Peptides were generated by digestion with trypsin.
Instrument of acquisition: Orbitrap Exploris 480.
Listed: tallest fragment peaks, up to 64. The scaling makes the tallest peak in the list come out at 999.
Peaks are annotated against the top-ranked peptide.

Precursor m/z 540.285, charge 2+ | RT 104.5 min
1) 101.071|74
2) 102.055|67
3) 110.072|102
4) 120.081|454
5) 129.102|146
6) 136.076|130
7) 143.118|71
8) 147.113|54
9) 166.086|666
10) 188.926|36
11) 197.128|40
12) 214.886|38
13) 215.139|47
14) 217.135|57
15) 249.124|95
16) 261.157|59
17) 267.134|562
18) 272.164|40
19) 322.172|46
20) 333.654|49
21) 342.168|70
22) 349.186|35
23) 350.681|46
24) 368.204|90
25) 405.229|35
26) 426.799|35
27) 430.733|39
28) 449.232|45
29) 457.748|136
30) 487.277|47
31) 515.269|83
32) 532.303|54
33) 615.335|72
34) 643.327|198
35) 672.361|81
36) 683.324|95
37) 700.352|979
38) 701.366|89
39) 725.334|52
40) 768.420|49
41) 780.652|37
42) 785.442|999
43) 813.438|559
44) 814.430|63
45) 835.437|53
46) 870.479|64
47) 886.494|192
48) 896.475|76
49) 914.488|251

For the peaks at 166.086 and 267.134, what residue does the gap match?
Peak-to-peak difference 101.048; matches threonine (T), residue mass 101.048.

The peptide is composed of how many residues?
Length: 9 residues.

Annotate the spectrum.
| m/z | ion |
|---|---|
| 166.086 | y1+ +F |
| 267.134 | y2+ +T |
| 368.204 | b3+ +RPN |
| 515.269 | b4+ +F |
| 643.327 | b5+ +Q |
| 322.172 | b5++ |
| 700.352 | b6+ +G |
| 350.681 | b6++ |
| 813.438 | b7+ +I |
| 914.488 | b8+ +T |
| 457.748 | b8++ |
| 249.124 | y2-H2O+ |
| 683.324 | b6-NH3+ |
| 342.168 | b6-NH3++ |
| 896.475 | b8-H2O+ |
| 449.232 | b8-NH3++ |
| 487.277 | a4+ |
| 615.335 | a5+ |
| 672.361 | a6+ |
| 785.442 | a7+ |
| 886.494 | a8+ |
| 197.128 | int(IT-H2O) |
| 215.139 | int(IT) |
| 101.071 | immonium Q |
| 120.081 | immonium F |

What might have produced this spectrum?
RPNFQGITF (0.99)